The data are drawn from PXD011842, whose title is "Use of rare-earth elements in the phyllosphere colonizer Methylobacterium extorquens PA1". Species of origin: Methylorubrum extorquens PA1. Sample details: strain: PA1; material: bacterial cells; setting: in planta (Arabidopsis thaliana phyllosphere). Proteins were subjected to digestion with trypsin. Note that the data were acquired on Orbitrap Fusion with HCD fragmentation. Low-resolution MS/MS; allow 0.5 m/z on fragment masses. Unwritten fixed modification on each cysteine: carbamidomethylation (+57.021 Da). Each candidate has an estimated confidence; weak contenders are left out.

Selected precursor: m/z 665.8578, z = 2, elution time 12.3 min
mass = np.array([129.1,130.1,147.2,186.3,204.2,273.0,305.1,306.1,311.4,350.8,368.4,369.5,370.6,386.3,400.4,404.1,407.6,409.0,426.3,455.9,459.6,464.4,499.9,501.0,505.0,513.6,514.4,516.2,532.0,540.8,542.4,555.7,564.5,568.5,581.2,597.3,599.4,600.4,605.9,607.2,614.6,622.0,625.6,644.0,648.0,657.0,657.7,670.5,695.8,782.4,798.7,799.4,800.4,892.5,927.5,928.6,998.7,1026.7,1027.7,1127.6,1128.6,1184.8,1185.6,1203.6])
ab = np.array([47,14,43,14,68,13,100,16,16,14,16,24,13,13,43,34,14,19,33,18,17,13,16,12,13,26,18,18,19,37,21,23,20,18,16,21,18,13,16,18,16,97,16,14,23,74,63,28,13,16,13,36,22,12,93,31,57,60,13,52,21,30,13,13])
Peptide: RLNSAGAEQVTGK (prob. 0.99)
Calculated monoisotopic mass: 1329.7001 Da
Explained intensity: 56%
Bond coverage: 8 of 12
Order not shown by the fragments: R1-A5
Peaks accounted for: a1 at 129.1; y1 at 147.2; y2-H2O at 186.3; y2 at 204.2; y3 at 305.1; y4-H2O or y8-H2O++ at 386.3; b8++ at 400.4; y4 at 404.1; b9++ at 464.4; b5 at 542.4; b11++ at 564.5; b6 at 599.4; prec-H2O++ at 657.0; prec-NH3++ at 657.7; b7 at 670.5; b8-NH3 at 782.4; b8 at 799.4; b8 iso1 at 800.4; b9 at 927.5; b9 iso1 at 928.6; b10 at 1026.7; b10 iso1 at 1027.7; b11 at 1127.6; b11 iso1 at 1128.6; b12 at 1184.8; b12 iso1 at 1185.6